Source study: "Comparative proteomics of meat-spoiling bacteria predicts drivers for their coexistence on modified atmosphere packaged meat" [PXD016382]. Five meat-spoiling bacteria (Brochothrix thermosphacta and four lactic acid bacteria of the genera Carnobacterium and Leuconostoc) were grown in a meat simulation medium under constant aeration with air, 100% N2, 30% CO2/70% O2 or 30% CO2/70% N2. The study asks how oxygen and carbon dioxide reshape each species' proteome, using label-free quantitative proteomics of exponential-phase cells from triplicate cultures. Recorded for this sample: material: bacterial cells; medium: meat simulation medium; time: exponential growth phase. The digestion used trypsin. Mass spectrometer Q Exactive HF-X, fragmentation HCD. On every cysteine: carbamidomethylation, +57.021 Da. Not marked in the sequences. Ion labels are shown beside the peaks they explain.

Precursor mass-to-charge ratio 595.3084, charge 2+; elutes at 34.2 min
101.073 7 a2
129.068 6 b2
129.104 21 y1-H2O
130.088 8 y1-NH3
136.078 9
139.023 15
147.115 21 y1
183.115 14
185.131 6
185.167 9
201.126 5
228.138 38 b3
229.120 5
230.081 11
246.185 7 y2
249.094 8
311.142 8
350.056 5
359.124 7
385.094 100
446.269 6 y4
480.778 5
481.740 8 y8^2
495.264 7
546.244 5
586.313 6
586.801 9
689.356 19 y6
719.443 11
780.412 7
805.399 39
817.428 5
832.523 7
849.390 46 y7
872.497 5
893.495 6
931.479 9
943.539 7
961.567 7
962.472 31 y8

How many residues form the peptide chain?
11 amino acid residues.

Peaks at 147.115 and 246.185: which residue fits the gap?
Spacing 99.070 -> valine (V), residue mass 99.068.

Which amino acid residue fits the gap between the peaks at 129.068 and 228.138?
The step is 99.070; valine (V) has residue mass 99.068 and matches it.

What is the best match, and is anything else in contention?
- GAVLCNEAEVK [almost certain]
Probably mixed in: NDELTETLKK, charge 2, m/z 595.83; its peaks: b2 230.081, b3 359.124, y6 719.443, y7 832.523, y8 961.567